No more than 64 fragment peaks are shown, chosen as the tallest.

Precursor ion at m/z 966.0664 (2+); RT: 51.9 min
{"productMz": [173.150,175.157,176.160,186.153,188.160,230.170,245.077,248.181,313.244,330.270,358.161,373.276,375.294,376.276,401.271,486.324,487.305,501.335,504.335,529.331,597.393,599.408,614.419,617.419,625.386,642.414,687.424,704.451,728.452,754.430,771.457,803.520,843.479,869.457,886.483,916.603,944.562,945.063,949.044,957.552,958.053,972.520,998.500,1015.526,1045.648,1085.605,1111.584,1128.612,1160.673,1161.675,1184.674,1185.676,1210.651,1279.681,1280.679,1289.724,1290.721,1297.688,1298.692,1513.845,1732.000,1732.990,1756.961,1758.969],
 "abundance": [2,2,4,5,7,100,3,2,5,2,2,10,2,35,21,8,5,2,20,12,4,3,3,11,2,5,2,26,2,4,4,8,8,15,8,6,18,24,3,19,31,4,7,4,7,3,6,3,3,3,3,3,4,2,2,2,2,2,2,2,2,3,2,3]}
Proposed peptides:
1) [TMT6plex]-AK[Succinyl]LEDELVSLQK[TMT6plex] (prob. 0.90)
Modifications: a TMT 6/10/11-plex tag on the N-terminus, succinylation on K2 and a TMT 6/10/11-plex tag on K12
Elemental formula: C80[13C]8H149N17[15N]2O28
Monoisotopic mass: 1930.1029 Da
Share of listed intensity explained: 65%
Bond coverage: 9 of 11
Source protein: Tropomyosin 1, alpha (Tpm1, F8WID5)
Organism: Mus musculus
Ion assignments: intact tag = 230.170, y1 = 376.276, prec-NH3^2 iso1 = 958.053, y4 = 704.451, y2 = 504.335, prec-NH3^2 = 957.552, b5-NH3 = 869.457, y3 = 617.419, y5 = 803.520, y2-H2O = 486.324, b5 = 886.483, y7 = 1045.648, b6-NH3 = 998.500, y6 = 916.603, b7-NH3 = 1111.584, y2-NH3 = 487.305, b6 = 1015.526, b8-NH3 = 1210.651, y8 iso1 = 1161.675, y3-H2O = 599.408, y8 = 1160.673, b7 = 1128.612, y4-NH3 = 687.424, b9-NH3 iso1 = 1298.692, y9 iso1 = 1290.721, int LED = 358.161, y9 = 1289.724, b9-NH3 = 1297.688

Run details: Species: Mus musculus. Protein digestion was performed with trypsin. MS/MS on Q Exactive, fragmentation by HCD.